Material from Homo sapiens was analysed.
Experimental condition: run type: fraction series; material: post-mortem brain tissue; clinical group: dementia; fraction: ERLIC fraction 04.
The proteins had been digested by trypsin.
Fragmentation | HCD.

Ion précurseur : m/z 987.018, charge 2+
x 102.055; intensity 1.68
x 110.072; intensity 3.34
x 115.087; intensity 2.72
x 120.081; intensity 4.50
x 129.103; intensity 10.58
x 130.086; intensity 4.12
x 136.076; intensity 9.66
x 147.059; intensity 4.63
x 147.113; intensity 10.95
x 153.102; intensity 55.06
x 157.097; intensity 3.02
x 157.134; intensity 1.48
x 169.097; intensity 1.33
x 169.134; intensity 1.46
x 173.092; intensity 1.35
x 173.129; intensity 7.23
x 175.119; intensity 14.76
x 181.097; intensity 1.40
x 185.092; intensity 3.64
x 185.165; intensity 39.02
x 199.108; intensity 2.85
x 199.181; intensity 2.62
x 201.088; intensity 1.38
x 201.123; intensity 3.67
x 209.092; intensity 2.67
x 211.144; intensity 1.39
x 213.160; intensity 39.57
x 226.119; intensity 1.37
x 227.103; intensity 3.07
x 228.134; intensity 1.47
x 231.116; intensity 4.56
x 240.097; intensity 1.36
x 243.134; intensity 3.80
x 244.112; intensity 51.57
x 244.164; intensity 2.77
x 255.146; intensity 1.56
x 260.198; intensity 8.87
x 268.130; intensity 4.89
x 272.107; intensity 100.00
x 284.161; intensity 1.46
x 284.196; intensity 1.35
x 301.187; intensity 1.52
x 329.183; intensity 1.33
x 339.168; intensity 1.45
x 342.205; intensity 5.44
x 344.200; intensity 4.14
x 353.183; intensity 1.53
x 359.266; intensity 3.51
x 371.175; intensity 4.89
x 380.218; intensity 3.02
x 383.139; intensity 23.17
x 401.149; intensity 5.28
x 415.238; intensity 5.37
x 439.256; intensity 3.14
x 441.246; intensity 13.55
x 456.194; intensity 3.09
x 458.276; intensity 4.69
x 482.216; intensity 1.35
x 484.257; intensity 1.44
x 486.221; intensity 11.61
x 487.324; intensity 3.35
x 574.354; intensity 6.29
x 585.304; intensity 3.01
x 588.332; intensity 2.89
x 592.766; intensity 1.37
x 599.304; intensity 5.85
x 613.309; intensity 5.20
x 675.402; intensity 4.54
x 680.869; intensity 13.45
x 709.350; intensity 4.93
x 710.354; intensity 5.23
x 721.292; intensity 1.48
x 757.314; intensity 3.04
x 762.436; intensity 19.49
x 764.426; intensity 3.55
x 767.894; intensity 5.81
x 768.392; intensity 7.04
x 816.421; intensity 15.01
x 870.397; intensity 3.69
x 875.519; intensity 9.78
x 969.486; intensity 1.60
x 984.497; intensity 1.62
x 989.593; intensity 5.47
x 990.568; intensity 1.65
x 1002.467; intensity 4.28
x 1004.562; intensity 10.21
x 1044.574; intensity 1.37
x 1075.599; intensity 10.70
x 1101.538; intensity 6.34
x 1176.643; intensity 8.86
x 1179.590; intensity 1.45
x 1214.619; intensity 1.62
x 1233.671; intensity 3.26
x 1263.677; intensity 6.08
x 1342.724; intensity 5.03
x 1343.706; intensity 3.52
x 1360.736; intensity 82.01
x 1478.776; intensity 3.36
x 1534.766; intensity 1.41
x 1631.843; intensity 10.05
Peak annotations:
  1360.736 y14
  762.436 y8
  680.869 y14++
  486.221 int PSTAE
  147.113 y1
  1075.599 y11
  129.103 y1-H2O
  1004.562 y10
  875.519 y9
  260.198 y2
  1176.643 y12
  574.354 y6
  1263.677 y13
  599.304 int PSTAEI
  710.354 b6
  1342.724 y14-H2O
  675.402 y7
  130.086 y1-NH3
  1343.706 y14-NH3
  359.266 y3
  487.324 y5
  115.087 a1
  102.055 immonium E
  228.134 int GAV
  284.196 int AVL
Candidates, best first:
1. (+43.01)-VLEPMPSTAEISTSGAVLK [secure, 99%]
Molecular formula: C85H145N21O30S
Calculated monoisotopic mass: 1972.0187 Da
Cleavages seen: 13 of 18
From protein: Contactin-1 (CNTN1, Q12860)
Species: Homo sapiens
Neutral mass: 1972.021 Da
Order taken from the database: V1-M5, G15-A16